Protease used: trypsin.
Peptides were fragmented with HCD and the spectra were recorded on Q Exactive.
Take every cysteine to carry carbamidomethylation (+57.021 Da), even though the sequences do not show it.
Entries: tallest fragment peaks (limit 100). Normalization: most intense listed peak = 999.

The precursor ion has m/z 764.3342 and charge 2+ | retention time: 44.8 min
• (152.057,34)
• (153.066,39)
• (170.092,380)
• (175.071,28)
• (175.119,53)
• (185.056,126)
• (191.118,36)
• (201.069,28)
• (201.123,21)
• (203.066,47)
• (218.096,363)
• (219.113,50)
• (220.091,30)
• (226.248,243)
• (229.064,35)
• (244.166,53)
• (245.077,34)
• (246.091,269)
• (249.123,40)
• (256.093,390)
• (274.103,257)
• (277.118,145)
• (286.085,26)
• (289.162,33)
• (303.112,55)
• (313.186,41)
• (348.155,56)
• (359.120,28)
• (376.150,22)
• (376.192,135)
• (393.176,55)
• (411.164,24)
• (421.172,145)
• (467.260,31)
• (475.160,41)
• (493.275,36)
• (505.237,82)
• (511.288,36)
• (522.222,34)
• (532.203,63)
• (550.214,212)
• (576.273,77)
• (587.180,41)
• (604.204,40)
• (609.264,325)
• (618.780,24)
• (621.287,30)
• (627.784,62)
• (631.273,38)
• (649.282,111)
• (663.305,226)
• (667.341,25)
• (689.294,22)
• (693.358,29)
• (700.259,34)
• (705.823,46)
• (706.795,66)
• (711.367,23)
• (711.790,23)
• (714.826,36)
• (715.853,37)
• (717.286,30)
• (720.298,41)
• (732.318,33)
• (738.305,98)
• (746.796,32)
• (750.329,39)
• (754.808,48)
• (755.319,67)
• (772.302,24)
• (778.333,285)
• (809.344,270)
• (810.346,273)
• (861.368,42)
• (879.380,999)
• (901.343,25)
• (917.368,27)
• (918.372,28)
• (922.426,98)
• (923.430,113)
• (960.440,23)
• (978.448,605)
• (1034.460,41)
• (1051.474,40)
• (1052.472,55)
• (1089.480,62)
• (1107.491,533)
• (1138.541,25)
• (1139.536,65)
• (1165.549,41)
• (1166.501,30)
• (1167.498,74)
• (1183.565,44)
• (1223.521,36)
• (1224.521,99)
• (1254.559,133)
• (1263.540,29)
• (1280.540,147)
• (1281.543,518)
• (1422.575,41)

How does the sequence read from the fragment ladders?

The precursor at m/z 764.3342 with charge 2+ has a neutral mass of 1526.654 Da.

y series, C-terminal end first, starting from the mass of water plus a proton (19.018):
y1 175.119: +156.101 = R
y2 289.162: +114.043 = N
y3 376.192: +87.030 = S
y4 505.237: +129.045 = E
y5 576.273: +71.036 = A
y6 663.305: +87.032 = S
y7 778.333: +115.028 = D
y8 879.380: +101.047 = T
y9 978.448: +99.068 = V
y10 1107.491: +129.043 = E
y11 1254.559: +147.068 = F
Subtract the last y ion from the whole peptide (MH+): 273.10 = a gap, perhaps C(+57.02) + L/I, or S + W

b series from the N-terminal end, starting value H+ (1.007):
b2 203.066: +202.059 = a gap, perhaps A + M, or D + S
b3 274.103: +71.037 = A
b4 421.172: +147.069 = F
b5 550.214: +129.042 = E
b6 649.282: +99.068 = V
b7 750.329: +101.047 = T

That gives {202.059}AFEVTDSAESNR; these steps do not settle the rest.

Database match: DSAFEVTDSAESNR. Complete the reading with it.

Gap 202.059 -> DS (202.059)
Total: 1526.648 Da calculated, 1526.654 Da from the precursor.

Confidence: very high
Labelled peaks: 175.071 -> a2; 175.119 -> y1; 185.056 -> b2-H2O; 191.118 -> int. AF-CO; 201.123 -> int. VT; 203.066 -> b2; 219.113 -> int. AF; 249.123 -> int. FE-CO; 256.093 -> b3-H2O; 274.103 -> b3; 277.118 -> int. FE; 289.162 -> y2; 348.155 -> int. AFE; 376.192 -> y3; 393.176 -> a4; 421.172 -> b4; 505.237 -> y4; 522.222 -> a5; 532.203 -> b5-H2O; 550.214 -> b5; 576.273 -> y5; 618.780 -> y11-H2O++; 621.287 -> a6; 627.784 -> y11++; 631.273 -> b6-H2O; 649.282 -> b6; 663.305 -> y6; 732.318 -> b7-H2O; 750.329 -> b7; 755.319 -> parent-H2O++; 778.333 -> y7; 861.368 -> y8-H2O; 879.380 -> y8; 960.440 -> y9-H2O; 978.448 -> y9; 1089.480 -> y10-H2O; 1107.491 -> y10; 1254.559 -> y11